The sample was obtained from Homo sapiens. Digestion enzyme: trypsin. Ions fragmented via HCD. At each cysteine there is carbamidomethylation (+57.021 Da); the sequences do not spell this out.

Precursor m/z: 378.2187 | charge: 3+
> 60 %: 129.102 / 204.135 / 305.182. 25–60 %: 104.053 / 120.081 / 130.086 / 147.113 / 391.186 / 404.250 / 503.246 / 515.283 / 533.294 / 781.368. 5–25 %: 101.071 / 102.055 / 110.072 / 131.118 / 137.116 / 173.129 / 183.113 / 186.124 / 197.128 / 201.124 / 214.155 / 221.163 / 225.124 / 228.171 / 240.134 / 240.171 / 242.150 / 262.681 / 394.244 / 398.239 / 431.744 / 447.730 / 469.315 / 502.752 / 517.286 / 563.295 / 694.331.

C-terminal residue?
K (lysine).

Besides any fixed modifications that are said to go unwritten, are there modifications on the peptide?
Negative.

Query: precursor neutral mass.
It comes to 1131.634 Da, via (m/z − 1.00728) × 3.

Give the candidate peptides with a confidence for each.
1. VKQLMEVTGK (0.99)

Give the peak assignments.
m/z 147.113: y1
m/z 204.135: y2
m/z 305.182: y3
m/z 404.250: y4
m/z 533.294: y5
m/z 517.286: y9++
m/z 228.171: b2
m/z 469.315: b4
m/z 129.102: y1-H2O
m/z 130.086: y1-NH3
m/z 186.124: y2-H2O
m/z 515.283: y5-H2O
m/z 173.129: internal VT-CO
m/z 183.113: internal VT-H2O
m/z 201.124: internal VT
m/z 214.155: internal QL-CO
m/z 242.150: internal QL
m/z 101.071: immonium Q
m/z 102.055: immonium E
m/z 104.053: immonium M

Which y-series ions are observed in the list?
y1, y2, y3, y4, y5 and y9.

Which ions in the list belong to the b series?
b2 and b4.

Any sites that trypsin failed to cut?
Uncut after K2; total 1.

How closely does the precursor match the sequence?
The error is +1.8 ppm relative to the theoretical m/z of 378.2180.